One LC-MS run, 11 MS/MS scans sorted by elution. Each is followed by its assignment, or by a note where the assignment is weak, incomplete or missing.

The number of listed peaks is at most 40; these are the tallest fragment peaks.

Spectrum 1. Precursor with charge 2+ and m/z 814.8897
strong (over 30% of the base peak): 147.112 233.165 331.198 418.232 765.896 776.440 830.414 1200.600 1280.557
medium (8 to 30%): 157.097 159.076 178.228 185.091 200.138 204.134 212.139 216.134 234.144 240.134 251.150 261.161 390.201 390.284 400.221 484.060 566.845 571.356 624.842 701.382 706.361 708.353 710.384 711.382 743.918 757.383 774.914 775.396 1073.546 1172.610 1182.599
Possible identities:
1. FLEQSRS(ph)PSVSPSK, strong
2. FLEQS(ph)RSPSVSPSK, very weak
Positional isomers that this scan does not fully resolve.
Annotation, taking the likeliest candidate: 147.11 y1, 157.10 int. PS-CO, 185.09 int. PS, 216.13 y2-H2O, 233.17 a2, 234.14 y2, 261.16 b2, 331.20 y3, 390.20 b3, 400.22 y4-H2O, 418.23 y4, 701.38 y7, 765.90 precursor-H3PO4^2, 830.41 b7-H3PO4, 1200.60 b11-H3PO4, 1280.56 b11-H2O

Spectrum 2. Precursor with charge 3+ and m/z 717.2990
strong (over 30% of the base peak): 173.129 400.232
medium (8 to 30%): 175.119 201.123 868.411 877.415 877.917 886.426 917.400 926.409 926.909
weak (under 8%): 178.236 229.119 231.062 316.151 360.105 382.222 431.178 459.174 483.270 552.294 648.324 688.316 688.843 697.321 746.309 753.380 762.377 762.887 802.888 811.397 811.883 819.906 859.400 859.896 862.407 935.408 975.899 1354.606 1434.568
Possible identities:
1. SIDDEVVEQRSGSS(ph)T(ph)PQR, very weak
2. SIDDEVVEQRSGS(ph)ST(ph)PQR, very weak
3. SIDDEVVEQRS(ph)GSST(ph)PQR, very weak
Positional isomers that this scan does not fully resolve.
Annotation, taking the likeliest candidate: 173.13 a2, 175.12 y1, 201.12 b2, 229.12 int. ID, 231.06 int. DD, 316.15 b3, 360.11 int. DDE, 382.22 y3-H2O, 400.23 y3, 431.18 b4, 459.17 int. DDEV, 483.27 y4-H3PO4, 697.32 y12-H3PO4^2, 746.31 y12^2, 926.41 y16-H3PO4^2, 926.91 y16-H3PO4^2 iso1

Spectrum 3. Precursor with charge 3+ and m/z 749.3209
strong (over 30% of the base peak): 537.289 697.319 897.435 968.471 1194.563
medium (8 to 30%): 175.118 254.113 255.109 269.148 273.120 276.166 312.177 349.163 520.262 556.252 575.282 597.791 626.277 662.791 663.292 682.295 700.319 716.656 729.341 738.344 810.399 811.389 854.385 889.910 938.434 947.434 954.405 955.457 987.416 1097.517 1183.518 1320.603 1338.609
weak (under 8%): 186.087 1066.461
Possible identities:
1. AGGSPAS(ph)YHGSPEASLC(cam)PQHR, weak
2. AGGSPASYHGS(ph)PEASLC(cam)PQHR, weak
Positional isomers that this scan does not fully resolve.
Annotation, taking the likeliest candidate: 175.12 y1, 186.09 b3, 255.11 b4-H2O, 269.15 y4^2, 273.12 b4, 312.18 y2, 349.16 y5^2, 520.26 y4-NH3, 537.29 y4, 597.79 y10^2, 626.28 b14-H3PO4^2, 697.32 y5, 716.66 precursor-H3PO4^3, 729.34 y13-H2O^2, 738.34 y13^2, 810.40 y6, 854.39 y15-H3PO4^2, 889.91 y16-H3PO4^2, 897.44 y7, 938.43 y17-H3PO4^2, 954.41 b11-H3PO4, 968.47 y8, 987.42 y17^2, 1097.52 y9, 1194.56 y10, 1320.60 y12-H2O, 1338.61 y12

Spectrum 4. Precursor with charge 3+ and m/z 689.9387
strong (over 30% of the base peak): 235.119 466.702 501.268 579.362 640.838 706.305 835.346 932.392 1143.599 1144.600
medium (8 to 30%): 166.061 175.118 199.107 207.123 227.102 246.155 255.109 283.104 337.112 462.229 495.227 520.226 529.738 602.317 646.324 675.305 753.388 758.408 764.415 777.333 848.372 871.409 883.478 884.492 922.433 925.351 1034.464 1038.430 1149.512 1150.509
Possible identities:
1. LKAS(ph)S(ph)C(cam)ESIPEEDSEAR, very weak
2. LKAS(ph)SC(cam)ES(ph)IPEEDSEAR, very weak
3. LKASS(ph)C(cam)ES(ph)IPEEDSEAR, very weak
Positional isomers that this scan does not fully resolve.
Annotation, taking the likeliest candidate: 175.12 y1, 246.16 y2, 462.23 y4, 466.70 y8^2, 706.31 y6, 835.35 y7, 925.35 b8-H3PO4, 932.39 y8, 1038.43 b9-H3PO4

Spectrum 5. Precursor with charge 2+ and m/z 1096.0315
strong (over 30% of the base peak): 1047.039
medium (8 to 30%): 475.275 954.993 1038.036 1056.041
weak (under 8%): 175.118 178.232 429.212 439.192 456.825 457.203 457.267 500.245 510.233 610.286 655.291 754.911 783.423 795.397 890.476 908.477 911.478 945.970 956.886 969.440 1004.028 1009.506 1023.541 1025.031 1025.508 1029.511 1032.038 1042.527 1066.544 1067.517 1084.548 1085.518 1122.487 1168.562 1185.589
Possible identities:
1. SPSGGAAGPLLT(ph)PSQSLDGSRR, weak
2. SPSGGAAGPLLTPSQS(ph)LDGSRR, very weak
3. SPSGGAAGPLLTPS(ph)QSLDGSRR, very weak
Positional isomers that this scan does not fully resolve.
Annotation, taking the likeliest candidate: 175.12 y1, 439.19 b6-H2O, 457.20 b6, 457.27 y4-H2O, 475.28 y4, 510.23 b7-H2O, 754.91 y14-H3PO4^2, 783.42 y15-H3PO4^2, 795.40 b10, 890.48 b11-H2O, 908.48 b11, 911.48 y19-H3PO4^2, 954.99 y20-H3PO4^2, 1047.04 precursor-H3PO4^2, 1084.55 y10-H2O, 1185.59 y11-H3PO4

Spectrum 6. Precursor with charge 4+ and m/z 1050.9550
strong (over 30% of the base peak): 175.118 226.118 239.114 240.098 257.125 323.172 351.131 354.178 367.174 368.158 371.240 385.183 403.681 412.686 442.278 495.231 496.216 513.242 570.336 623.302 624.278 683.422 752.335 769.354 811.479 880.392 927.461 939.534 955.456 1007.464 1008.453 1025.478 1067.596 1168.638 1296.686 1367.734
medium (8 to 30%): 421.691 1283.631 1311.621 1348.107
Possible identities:
1. SRGEHSSTLPASTPSYTSGTS(ph)PTSLSSLEEDSDSS(ph)PSRR, very weak
2. SRGEHSSTLPASTPS(ph)YTSGTSPTSLSSLEEDSDSS(ph)PSRR, very weak
3. SRGEHSSTLPASTPSYTS(ph)GTSPTSLSSLEEDSDSS(ph)PSRR, very weak
Positional isomers that this scan does not fully resolve.
Annotation, taking the likeliest candidate: 175.12 y1, 412.69 b8-H2O^2, 421.69 b8^2, 927.46 a9, 955.46 b9, 1283.63 a13, 1311.62 b13

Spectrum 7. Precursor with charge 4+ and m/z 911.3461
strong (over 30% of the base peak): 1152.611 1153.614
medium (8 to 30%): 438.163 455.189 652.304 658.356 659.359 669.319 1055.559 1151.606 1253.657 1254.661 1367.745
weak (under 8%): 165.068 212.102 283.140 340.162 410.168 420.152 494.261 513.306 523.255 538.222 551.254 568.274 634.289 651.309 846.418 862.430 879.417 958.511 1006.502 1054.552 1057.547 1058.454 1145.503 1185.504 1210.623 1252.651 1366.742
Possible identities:
1. M(ox)QS(ph)IARDSDEGSEEEFFDAHENLYC(cam)T(ph)EEK, very weak
2. M(ox)QSIARDS(ph)DEGSEEEFFDAHENLYC(cam)T(ph)EEK, very weak
3. M(ox)QS(ph)IARDSDEGS(ph)EEEFFDAHENLYC(cam)TEEK, very weak
4. M(ox)QS(ph)IARDS(ph)DEGSEEEFFDAHENLYC(cam)TEEK, very weak
Positional isomers that this scan does not fully resolve.
Annotation, taking the likeliest candidate: 212.10 b2-CH4SO
Probably co-isolated: DGPNALTPPPTTPEWVK (2+, m/z 910.47): 455.19 b5, 568.27 b6, 658.36 y5, 669.32 b7, 1054.55 y9, 1151.61 y10, 1252.65 y11

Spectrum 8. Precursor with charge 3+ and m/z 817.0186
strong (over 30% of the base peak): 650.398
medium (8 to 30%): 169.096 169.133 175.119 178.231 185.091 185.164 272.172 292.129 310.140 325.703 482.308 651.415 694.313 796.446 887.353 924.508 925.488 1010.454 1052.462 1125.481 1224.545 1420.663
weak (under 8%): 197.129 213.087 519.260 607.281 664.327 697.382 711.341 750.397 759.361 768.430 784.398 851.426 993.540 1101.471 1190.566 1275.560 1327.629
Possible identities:
1. WRPSIGVQVETIS(ph)DS(ph)DTENR, weak
2. WRPSIGVQVET(ph)IS(ph)DSDTENR, very weak
3. WRPSIGVQVET(ph)ISDS(ph)DTENR, very weak
Positional isomers that this scan does not fully resolve.
Annotation, taking the likeliest candidate: 175.12 y1, 519.26 y4, 697.38 b6, 796.45 b7, 924.51 b8

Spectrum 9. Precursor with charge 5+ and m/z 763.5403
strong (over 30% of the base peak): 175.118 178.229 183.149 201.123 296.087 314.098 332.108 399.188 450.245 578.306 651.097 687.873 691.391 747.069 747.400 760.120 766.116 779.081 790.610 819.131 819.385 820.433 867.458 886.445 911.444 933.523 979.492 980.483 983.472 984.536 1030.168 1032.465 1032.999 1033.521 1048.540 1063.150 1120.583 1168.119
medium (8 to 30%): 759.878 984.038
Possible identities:
1. ESDILS(ph)DEDEDFHHPLKQGS(ph)PTKDIEIQFQR, moderate
2. ES(ph)DILSDEDEDFHHPLKQGS(ph)PTKDIEIQFQR, very weak
Positional isomers that this scan does not fully resolve.
Annotation, taking the likeliest candidate: 175.12 y1, 314.10 b3-H2O, 332.11 b3, 450.25 y3, 578.31 y4, 687.87 y11^2, 691.39 y5, 820.43 y6, 933.52 y7, 984.04 y17-H3PO4^2, 1048.54 y8

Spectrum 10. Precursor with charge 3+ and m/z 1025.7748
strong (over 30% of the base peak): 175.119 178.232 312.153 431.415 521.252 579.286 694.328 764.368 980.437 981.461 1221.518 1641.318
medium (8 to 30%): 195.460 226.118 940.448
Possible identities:
1. ESLAQGPDAATADELSSLGS(ph)DSEANGFAER, weak
Annotation: 175.12 y1, 312.15 b3-H2O, 579.29 y5, 764.37 y7, 940.45 b10, 980.44 y9, 1221.52 y12-H3PO4

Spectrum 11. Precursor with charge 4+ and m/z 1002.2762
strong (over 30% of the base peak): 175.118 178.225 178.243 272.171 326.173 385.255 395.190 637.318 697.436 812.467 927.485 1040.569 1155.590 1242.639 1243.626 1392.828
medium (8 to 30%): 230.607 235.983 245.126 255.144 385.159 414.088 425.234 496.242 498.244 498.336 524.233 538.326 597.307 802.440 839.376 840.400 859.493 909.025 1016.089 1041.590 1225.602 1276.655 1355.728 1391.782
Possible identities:
1. SAPVLIHTSKPFLPDIVLT(ph)PLSDELSDIDDAQILPR, moderate
2. SAPVLIHTSKPFLPDIVLTPLS(ph)DELSDIDDAQILPR, very weak
Positional isomers that this scan does not fully resolve.
Annotation, taking the likeliest candidate: 175.12 y1, 245.13 int. PF, 255.14 y2-NH3, 272.17 y2, 385.26 y3, 498.34 y4, 538.33 int. PDIVL, 697.44 y6, 802.44 b15^2, 812.47 y7, 927.49 y8, 1040.57 y9, 1155.59 y10, 1225.60 y11-NH3, 1242.64 y11, 1355.73 y12, 1391.78 b13

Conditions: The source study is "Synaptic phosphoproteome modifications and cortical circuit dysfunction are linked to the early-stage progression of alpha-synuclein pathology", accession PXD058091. Source organism: Mus musculus. Conditions of this sample: strain: C57; material: sensorimotor cortex homogenate; treatment: alpha-synuclein preformed fibrils; time: 3 months post-injection; extract: phosphopeptide enrichment (PolyMAC). Protein digestion was performed with trypsin. Fragmentation by HCD; spectra measured on Orbitrap Fusion Lumos.